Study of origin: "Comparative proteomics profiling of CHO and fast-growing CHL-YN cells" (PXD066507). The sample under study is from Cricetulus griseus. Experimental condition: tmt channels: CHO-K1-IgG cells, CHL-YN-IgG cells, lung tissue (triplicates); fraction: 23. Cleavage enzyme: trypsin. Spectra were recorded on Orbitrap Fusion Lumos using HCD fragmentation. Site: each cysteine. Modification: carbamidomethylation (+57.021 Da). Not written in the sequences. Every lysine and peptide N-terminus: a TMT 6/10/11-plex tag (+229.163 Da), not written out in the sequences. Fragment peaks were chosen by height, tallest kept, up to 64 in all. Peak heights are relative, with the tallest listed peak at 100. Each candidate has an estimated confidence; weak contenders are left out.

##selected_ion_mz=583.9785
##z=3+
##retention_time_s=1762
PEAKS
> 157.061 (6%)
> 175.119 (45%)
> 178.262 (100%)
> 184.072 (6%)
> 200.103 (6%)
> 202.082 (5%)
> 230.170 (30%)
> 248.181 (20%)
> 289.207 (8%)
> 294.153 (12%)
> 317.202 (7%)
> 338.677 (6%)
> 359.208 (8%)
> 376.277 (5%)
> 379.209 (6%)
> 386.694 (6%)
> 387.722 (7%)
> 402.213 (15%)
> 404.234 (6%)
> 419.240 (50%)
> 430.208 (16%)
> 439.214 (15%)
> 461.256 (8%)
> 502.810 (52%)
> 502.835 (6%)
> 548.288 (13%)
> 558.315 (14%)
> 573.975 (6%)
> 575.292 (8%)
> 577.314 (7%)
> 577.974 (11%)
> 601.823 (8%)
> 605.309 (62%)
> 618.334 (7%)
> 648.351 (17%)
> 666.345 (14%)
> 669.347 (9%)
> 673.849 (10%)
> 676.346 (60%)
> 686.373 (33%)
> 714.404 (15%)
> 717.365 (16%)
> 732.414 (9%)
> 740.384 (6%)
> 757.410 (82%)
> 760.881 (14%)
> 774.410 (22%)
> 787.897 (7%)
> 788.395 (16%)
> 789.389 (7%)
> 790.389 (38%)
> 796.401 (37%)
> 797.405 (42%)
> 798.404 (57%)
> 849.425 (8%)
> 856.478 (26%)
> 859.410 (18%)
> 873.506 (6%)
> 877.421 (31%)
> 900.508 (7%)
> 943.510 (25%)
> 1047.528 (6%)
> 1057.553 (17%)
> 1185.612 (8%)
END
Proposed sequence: SSGSGANSVAQRPFR
Posterior probability: 0.99
Mods: only the fixed ones
Chemical formula: C70[13C]4H121N24[15N]O24
Theoretical neutral mass: 1748.9121 Da
Precursor mass error: +0.9 ppm
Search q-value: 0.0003
Measured neutral mass: 1748.914 Da
Labelled peaks: {"y1": 175.119, "y3": 419.240, "y6²⁺": 387.722, "y7": 873.506, "y11²⁺": 601.823, "y13²⁺": 673.849, "y14²⁺": 717.365, "b1": 317.202, "b2": 404.234, "b3": 461.256, "b4": 548.288, "b5": 605.309, "b6": 676.346, "b7": 790.389, "b8": 877.421, "b10": 1047.528, "b12²⁺": 666.345, "y3-NH3": 402.213, "y4-NH3": 558.315, "y5-NH3": 686.373, "y6-NH3": 757.410, "y6-NH3²⁺": 379.209, "y7-NH3": 856.478, "y8-NH3": 943.510, "y9-NH3": 1057.553, "y11-NH3": 1185.612, "b8-H2O": 859.410, "a1": 289.207, "a5": 577.314, "a6": 648.351, "a8": 849.425, "precursor-H2O³⁺": 577.974, "internal-NS-H2O": 184.072, "internal-AQ": 200.103, "internal-NS": 202.082, "cleaved tag": 230.170}